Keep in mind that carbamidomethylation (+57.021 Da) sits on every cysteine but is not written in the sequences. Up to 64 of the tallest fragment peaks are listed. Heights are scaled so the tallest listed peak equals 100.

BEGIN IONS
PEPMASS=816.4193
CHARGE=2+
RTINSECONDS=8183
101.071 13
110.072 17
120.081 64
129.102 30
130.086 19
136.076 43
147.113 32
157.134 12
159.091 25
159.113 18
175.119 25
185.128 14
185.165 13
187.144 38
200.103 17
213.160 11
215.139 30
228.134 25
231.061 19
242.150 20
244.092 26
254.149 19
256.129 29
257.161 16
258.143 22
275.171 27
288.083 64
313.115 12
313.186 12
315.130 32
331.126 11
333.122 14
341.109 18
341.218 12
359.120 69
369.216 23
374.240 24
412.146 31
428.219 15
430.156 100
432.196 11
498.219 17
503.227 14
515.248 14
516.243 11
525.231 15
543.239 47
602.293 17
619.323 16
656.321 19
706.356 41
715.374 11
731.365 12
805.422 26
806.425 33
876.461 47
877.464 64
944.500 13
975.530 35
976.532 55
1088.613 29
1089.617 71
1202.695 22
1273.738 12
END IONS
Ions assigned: 147.11: y1; 275.17: y2; 374.24: y3; 619.32: y5; 706.36: y6; 805.42: y7; 876.46: y8; 975.53: y9; 1088.61: y10; 231.06: b2; 288.08: b3; 359.12: b4; 430.16: b5; 543.24: b6; 656.32: b7; 129.10: y1-H2O; 130.09: y1-NH3; 257.16: y2-H2O; 258.14: y2-NH3; 602.29: y5-NH3; 341.11: b4-H2O; 412.15: b5-H2O; 525.23: b6-H2O; 331.13: a4; 515.25: a6; 157.13: AI-CO internal; 185.13: AI internal; 185.17: LV-CO internal; 200.10: GAA internal; 213.16: LV internal; 228.13: VQ internal; 244.09: DGA internal; 313.19: GAAI internal; 315.13: DGAA internal; 333.12: SNM internal; 101.07: imm Q; 806.43: y7 isotope; 877.46: y8 isotope; 976.53: y9 isotope; 1089.62: y10 isotope
Proposed peptides:
1) DDGAAILVAVSNMVQK as its M+1 isotope: 30%

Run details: Origin (species): Mus musculus. Conditions of this sample: genotype: wild type; material: skeletal muscle; extract: integral membrane fraction (carbonate-extracted); time: adult. Protease: trypsin.